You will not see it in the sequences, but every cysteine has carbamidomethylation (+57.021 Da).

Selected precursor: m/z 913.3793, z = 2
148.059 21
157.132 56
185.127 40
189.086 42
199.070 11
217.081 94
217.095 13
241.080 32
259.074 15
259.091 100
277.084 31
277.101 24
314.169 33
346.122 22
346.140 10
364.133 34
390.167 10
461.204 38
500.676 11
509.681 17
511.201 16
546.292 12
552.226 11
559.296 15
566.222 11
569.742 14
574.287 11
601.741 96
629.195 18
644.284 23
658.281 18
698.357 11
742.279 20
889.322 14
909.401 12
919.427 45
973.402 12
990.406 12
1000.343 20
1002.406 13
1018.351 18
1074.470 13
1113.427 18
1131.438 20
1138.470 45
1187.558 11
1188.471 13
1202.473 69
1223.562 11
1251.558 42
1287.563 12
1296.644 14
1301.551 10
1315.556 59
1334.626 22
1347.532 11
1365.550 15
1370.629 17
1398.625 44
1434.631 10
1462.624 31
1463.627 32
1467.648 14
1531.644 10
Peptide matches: {"ALEM[Oxidation]IDM[Oxidation]HGGDLFSEE": "confident"}
Modified residues: oxidation on M4 and oxidation on M7
Mass error: -5.8 ppm
Share of listed intensity explained: 72%
Backbone bonds with an ion: 11 of 15
Measured neutral mass: 1824.744 Da
Annotation: 148.059 [y1], 157.132 [a2], 185.127 [b2], 189.086 [int(SE-CO)], 199.070 [int(SE-H2O)], 217.081 [int(SE)], 259.074 [int(EM[Oxidation]-H2O)], 259.091 [y2-H2O], 277.084 [int(EM[Oxidation])], 277.101 [y2], 314.169 [b3], 346.122 [y3-H2O], 364.133 [y3], 390.167 [int(LEM[Oxidation])], 461.204 [b4], 511.201 [y4], 546.292 [a5], 574.287 [b5], 601.741 [b11²⁺], 658.281 [b12²⁺], 909.401 [b8-CH4SO], 973.402 [b8], 990.406 [y9], 1138.470 [b11-CH4SO], 1188.471 [y11-CH4SO], 1202.473 [b11], 1251.558 [b12-CH4SO], 1287.563 [a12], 1301.551 [y12-CH4SO], 1315.556 [b12], 1347.532 [y12-H2O], 1365.550 [y12], 1398.625 [b13-CH4SO], 1434.631 [a13], 1462.624 [b13], 1463.627 [b13 iso1], 1531.644 [b14-H2O]

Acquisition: The sample was digested using trypsin. Measured on Orbitrap Fusion Lumos (HCD).